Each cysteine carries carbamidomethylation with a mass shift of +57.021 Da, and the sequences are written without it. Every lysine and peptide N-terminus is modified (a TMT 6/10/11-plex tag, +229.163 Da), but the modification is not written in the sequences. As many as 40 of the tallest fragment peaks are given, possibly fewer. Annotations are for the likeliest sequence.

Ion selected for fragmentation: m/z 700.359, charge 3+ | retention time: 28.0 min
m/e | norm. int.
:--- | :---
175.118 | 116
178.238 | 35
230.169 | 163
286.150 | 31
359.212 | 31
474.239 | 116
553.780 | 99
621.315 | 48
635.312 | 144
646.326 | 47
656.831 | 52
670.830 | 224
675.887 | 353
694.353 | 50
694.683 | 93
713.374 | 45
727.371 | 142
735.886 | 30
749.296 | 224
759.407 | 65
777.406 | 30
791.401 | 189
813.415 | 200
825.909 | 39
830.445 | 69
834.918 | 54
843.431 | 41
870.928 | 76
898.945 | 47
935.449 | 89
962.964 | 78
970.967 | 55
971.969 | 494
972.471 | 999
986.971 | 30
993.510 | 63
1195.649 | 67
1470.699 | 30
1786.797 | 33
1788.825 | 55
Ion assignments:
175.118  y(1) +R
646.326  y(5)
759.407  y(6) +L
830.445  y(7) +A
993.510  y(8) +Y
675.887  y(9)²⁺ +K
813.415  y(11)²⁺ +CD
870.928  y(12)²⁺ +D
359.212  b(1) +E
474.239  b(2) +D
749.296  b(4) +CD
553.780  b(5)²⁺ +K
635.312  b(6)²⁺ +Y
670.830  b(7)²⁺ +A
727.371  b(8)²⁺ +L
791.401  b(9)²⁺ +Q
834.918  b(10)²⁺ +S
898.945  b(11)²⁺ +Q
286.150  y(2)-NH3
825.909  b(10)-H2O²⁺
694.353  parent-H2O³⁺
694.683  parent-NH3³⁺
230.169  tag ion
Match: EDCDKYALQSQQR, 99%
Backbone bonds with an ion: 11 of 12
From protein: Acetyl-CoA acyltransferase 2 (ACAA2, A0ABI7Y556)

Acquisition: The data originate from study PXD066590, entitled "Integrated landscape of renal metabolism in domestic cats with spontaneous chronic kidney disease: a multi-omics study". Species sampled: Felis catus. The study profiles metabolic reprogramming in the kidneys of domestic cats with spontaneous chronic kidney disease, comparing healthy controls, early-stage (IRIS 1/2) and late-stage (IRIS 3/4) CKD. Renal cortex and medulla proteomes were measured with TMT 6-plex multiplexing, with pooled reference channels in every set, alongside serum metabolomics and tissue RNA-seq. Recorded for this sample: material: kidney cortex. Proteolytic enzyme: trypsin. Acquired on Orbitrap Fusion Lumos.